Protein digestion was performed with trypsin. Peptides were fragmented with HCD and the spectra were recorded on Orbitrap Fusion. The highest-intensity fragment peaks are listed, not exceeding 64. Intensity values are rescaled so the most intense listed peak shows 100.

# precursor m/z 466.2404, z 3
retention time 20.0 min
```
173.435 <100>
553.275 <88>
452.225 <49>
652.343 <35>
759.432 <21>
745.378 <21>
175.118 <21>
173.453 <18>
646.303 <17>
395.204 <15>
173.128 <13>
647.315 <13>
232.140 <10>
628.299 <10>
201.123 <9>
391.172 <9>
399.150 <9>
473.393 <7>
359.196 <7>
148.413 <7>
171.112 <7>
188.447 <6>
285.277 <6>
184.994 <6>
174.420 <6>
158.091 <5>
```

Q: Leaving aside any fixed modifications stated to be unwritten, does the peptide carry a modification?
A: No reportable modification.

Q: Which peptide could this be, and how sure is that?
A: TKESEAVVTGYGR
Estimated confidence: 99%

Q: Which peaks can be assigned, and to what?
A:
* 158.091 = y1-17
* 171.112 = internal-AV
* 173.128 = internal-VT-28
* 175.118 = y1
* 201.123 = internal-VT
* 232.140 = y2
* 359.196 = b3
* 395.204 = y3
* 452.225 = y4
* 553.275 = y5
* 628.299 = b6-18
* 646.303 = b6
* 652.343 = y6
* 745.378 = b7

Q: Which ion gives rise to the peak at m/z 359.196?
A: m/z 359.196 is labelled b3, which refers to the first 3 residues (TKE), charge 1+.

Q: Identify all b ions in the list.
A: b3, b6 and b7.